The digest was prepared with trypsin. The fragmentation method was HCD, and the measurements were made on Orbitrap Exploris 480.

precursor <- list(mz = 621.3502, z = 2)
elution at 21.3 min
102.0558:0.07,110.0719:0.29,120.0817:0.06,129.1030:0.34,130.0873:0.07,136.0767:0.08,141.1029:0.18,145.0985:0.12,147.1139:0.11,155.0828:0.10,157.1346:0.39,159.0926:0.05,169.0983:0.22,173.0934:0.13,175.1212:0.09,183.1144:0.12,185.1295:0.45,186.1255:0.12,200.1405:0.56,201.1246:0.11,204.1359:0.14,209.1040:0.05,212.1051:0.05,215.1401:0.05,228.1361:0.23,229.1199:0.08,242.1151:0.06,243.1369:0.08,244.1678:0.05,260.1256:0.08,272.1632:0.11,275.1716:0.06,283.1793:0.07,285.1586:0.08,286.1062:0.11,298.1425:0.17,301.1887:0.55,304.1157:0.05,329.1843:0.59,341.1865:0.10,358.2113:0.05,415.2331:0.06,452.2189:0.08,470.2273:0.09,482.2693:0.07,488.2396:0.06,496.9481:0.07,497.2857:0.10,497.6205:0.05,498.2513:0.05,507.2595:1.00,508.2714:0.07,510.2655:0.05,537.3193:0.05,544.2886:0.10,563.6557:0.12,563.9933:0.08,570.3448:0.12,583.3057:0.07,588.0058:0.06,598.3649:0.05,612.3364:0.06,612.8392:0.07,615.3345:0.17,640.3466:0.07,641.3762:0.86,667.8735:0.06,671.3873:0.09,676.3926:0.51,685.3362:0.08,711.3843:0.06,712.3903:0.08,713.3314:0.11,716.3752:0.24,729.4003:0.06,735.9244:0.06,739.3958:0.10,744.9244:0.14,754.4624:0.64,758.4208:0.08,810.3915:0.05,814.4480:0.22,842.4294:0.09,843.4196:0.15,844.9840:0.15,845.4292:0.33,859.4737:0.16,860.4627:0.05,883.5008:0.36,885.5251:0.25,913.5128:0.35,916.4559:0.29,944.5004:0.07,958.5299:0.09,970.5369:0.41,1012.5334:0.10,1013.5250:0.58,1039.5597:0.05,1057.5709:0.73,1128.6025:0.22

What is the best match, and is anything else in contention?
LASSELGRVPGGV (almost certain)

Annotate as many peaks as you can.
329.1843 [y4+], 641.3762 [y7+], 754.4624 [y8+], 883.5008 [y9+], 970.5369 [y10+], 1057.5709 [y11+], 1128.6025 [y12+], 185.1295 [b2+], 272.1632 [b3+], 488.2396 [b5+], 814.4480 [b8+], 913.5128 [b9+], 1039.5597 [y11-H2O+], 341.1865 [b4-H2O+], 470.2273 [b5-H2O+], 157.1346 [a2+], 244.1678 [a3+], 885.5251 [a9+], 612.8392 [parent-NH3++], 212.1051 [PGG internal], 286.1062 [SSE-H2O internal], 304.1157 [SSE internal], 102.0558 [immonium E]
Likely co-fragmented peptide: NIGIMAHIDAGK/2 at m/z 620.33, with 147.1139 [y1+], 204.1359 [y2+], 228.1361 [b2+], 275.1716 [y3+], 285.1586 [b3+], 640.3466 [y6+], 711.3843 [y7+], 842.4294 [y8+], 1012.5334 [y10+]